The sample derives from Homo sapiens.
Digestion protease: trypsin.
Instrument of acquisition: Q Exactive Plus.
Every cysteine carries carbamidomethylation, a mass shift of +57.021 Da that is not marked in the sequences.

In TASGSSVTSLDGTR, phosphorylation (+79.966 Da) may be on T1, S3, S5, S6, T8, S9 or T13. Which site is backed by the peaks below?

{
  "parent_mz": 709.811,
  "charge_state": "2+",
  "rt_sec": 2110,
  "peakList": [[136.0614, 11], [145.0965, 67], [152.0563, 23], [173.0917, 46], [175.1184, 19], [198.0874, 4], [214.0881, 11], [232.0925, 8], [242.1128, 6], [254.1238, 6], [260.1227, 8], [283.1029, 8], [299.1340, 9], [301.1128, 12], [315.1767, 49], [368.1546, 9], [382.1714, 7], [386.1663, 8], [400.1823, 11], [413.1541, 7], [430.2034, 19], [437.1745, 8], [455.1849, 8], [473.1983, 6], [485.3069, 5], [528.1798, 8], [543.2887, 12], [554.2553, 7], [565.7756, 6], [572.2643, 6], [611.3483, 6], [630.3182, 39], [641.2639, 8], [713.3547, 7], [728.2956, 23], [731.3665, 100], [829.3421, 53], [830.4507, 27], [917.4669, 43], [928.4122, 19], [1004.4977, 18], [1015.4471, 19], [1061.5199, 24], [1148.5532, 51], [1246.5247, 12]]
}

Supporting ion data: y3 at 413.1541, y4 at 528.1798 and y5 at 641.2639. Fit: T13, not S9. T13 fits y4 at 528.1798, y5 at 641.2639 and y6 at 728.2956; the alternative, T8, fails to. On the basis of y6 at 728.2956, y7 at 829.3421 and y8 at 928.4122, the site that fits is T13, not S6. T13 is the site: TASGSSVTSLDGT[Phospho]R.

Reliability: confident
Fragment annotation: {"a2": 145.0965, "b2": 173.0917, "y1": 175.1184, "int(SGS)": 232.0925, "b3-18": 242.1128, "b3": 260.1227, "b4-18": 299.1340, "y3-98": 315.1767, "b5-18": 386.1663, "y3": 413.1541, "y4-98": 430.2034, "b6-18": 473.1983, "y4": 528.1798, "y5-98": 543.2887, "b7-18": 572.2643, "y6-98": 630.3182, "y5": 641.2639, "y6": 728.2956, "y7-98": 731.3665, "y7": 829.3421, "y9-98": 917.4669, "y8": 928.4122, "y10-98": 1004.4977, "y9": 1015.4471, "y11-98": 1061.5199, "y12-98": 1148.5532, "y12": 1246.5247}